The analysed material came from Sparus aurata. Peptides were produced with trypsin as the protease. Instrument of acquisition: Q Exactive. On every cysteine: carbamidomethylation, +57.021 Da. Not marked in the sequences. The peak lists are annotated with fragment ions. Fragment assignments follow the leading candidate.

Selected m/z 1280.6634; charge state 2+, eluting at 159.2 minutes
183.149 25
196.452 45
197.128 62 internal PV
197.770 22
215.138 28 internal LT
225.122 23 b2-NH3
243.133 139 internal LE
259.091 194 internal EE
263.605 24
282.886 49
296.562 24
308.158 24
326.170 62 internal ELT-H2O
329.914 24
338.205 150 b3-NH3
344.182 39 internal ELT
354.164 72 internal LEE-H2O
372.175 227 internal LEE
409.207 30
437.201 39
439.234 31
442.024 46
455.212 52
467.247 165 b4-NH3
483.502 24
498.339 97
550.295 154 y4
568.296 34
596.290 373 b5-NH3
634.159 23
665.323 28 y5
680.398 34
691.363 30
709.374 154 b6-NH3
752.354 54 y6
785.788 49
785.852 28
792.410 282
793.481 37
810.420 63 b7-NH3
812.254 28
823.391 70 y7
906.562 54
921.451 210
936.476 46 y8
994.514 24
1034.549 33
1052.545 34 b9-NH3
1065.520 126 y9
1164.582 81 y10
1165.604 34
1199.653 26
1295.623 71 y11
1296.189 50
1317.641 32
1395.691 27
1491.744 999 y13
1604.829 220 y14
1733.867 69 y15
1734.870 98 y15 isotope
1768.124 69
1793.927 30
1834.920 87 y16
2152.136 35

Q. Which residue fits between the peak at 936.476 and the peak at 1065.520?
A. The peaks are 129.044 apart, matching glutamate (E) with residue mass 129.043.

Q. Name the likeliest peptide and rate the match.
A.
#1 QILEELTELPVMVELASDFLDR | very high, 99%